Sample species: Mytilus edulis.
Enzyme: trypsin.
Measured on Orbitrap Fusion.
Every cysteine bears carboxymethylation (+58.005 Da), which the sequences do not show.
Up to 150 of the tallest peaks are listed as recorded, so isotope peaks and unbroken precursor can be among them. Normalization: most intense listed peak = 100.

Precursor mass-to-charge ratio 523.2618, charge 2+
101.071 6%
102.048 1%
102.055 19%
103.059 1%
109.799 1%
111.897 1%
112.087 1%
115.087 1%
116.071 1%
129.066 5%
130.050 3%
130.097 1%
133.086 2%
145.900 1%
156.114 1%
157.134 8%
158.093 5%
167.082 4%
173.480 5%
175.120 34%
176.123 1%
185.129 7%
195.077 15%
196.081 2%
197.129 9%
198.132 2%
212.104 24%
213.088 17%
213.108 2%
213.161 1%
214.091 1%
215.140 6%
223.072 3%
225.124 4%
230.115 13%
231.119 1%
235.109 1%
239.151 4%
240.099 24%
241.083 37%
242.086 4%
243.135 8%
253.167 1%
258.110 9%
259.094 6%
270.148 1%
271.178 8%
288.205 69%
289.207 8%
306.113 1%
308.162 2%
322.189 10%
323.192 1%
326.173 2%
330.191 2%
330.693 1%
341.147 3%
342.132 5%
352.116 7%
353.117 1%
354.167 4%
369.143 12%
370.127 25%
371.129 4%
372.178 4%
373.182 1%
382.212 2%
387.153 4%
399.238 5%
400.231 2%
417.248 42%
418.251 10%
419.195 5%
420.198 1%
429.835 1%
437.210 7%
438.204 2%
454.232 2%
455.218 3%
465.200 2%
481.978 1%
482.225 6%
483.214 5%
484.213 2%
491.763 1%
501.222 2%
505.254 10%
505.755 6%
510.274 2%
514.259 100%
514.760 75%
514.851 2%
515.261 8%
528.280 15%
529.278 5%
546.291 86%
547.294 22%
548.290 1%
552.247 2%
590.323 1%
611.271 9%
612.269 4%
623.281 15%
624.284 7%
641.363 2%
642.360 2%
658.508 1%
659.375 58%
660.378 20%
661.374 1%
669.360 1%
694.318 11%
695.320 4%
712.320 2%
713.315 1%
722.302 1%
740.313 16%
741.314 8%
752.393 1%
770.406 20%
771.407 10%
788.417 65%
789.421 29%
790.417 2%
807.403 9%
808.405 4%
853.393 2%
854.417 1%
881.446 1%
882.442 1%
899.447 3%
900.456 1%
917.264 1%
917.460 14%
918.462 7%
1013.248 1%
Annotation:
175.120: y1 +R
288.205: y2 +I
417.248: y3 +E
546.291: y4 +E
659.375: y5 +L
330.191: y5++
788.417: y6 +E
917.460: y7 +E
258.110: b2 +QE
387.153: b3 +E
158.093: y1-NH3
271.178: y2-NH3
399.238: y3-H2O
528.280: y4-H2O
641.363: y5-H2O
770.406: y6-H2O
899.447: y7-H2O
240.099: b2-H2O
241.083: b2-NH3
369.143: b3-H2O
370.127: b3-NH3
482.225: b4-H2O
483.214: b4-NH3
611.271: b5-H2O
740.313: b6-H2O
853.393: b7-H2O
101.071: a1
230.115: a2
514.259: p-H2O++
215.140: EL-CO internal
225.124: EL-H2O internal
243.135: EL internal
259.094: EE internal
354.167: EEL-H2O internal
372.178: EEL internal
501.222: EELE internal
102.055: imm(E)
112.087: imm(R-NH3)
103.059: imm(E) isotope
176.123: y1 isotope
231.119: a2 isotope
242.086: b2-NH3 isotope
289.207: y2 isotope
330.693: y5++ isotope
371.129: b3-NH3 isotope
373.182: EEL internal isotope
418.251: y3 isotope
484.213: b4-NH3 isotope
514.760: p-H2O++ isotope
515.261: p-H2O++ 2nd isotope
529.278: y4-H2O isotope
547.294: y4 isotope
612.269: b5-H2O isotope
660.378: y5 isotope
741.314: b6-H2O isotope
771.407: y6-H2O isotope
789.421: y6 isotope
790.417: y6 2nd isotope
900.456: y7-H2O isotope
918.462: y7 isotope
Peptide call: QEELEEIR
ID confidence: near certain
Modifications: none; Chemical formula: C43H72N12O18; Calculated mass: 1044.5088 Da; Bonds covered: 7 of 7; Protein: Paramyosin (MEDL_24660, A0A8S3RM96); Taxon: Mytilus edulis; Neutral mass: 1044.509 Da; Order taken from the database: none